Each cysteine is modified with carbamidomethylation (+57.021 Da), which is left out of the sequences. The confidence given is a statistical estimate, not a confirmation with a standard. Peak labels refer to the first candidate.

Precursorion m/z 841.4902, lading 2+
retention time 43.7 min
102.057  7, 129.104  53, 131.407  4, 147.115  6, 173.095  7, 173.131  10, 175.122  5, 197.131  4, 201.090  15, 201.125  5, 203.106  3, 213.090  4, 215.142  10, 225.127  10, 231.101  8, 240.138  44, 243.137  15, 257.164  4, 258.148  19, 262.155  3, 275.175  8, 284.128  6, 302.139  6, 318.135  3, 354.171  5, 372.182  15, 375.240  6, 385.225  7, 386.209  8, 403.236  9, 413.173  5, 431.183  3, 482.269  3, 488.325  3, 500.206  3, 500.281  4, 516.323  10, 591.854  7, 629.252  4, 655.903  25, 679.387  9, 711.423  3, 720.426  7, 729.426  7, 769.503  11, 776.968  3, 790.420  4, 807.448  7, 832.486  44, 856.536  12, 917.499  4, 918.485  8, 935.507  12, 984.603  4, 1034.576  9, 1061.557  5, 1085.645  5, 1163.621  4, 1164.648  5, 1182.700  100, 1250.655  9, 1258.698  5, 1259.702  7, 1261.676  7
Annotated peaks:
m/z 175.122: y1
m/z 262.155: y2
m/z 375.240: y3
m/z 488.325: y4
m/z 769.503: y7
m/z 856.536: y8
m/z 984.603: y9
m/z 1085.645: y10
m/z 1182.700: y11
m/z 591.854: y11 2+
m/z 655.903: y12 2+
m/z 720.426: y13 2+
m/z 776.968: y14 2+
m/z 243.137: b2
m/z 372.182: b3
m/z 500.281: b4
m/z 711.423: y13-H2O 2+
m/z 225.127: b2-H2O
m/z 354.171: b3-H2O
m/z 482.269: b4-H2O
m/z 102.057: a1
m/z 215.142: a2
m/z 832.486: p-H2O 2+
m/z 173.131: int. LS-CO
m/z 201.125: int. LS
m/z 240.138: int. EK-H2O
m/z 258.148: int. EK
ID: ELEKPTQSPALILSR 99%
Molecular formula: C74H128N20O24
Theoretical neutral mass: 1680.9410 Da
Bonds covered: 12 of 14
Organism: Brochothrix thermosphacta
Measured neutral mass: 1680.966 Da
Residues the ladder does not order: P9-L11
Probably co-isolated: AETESEVQQYLQQK (2+), giving y1 147.115, b2 201.090, y2 275.175, b3 302.139, y3 403.236, b4 431.183, y4 516.323, y5 679.387, y6 807.448, y7 935.507, y8 1034.576, y9 1163.621, y10 1250.655

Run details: Sample conditions: material: bacterial cells; medium: meat simulation medium; time: exponential growth phase. Digestion protease: trypsin. Tandem mass spectra were obtained on Q Exactive HF-X by means of HCD fragmentation.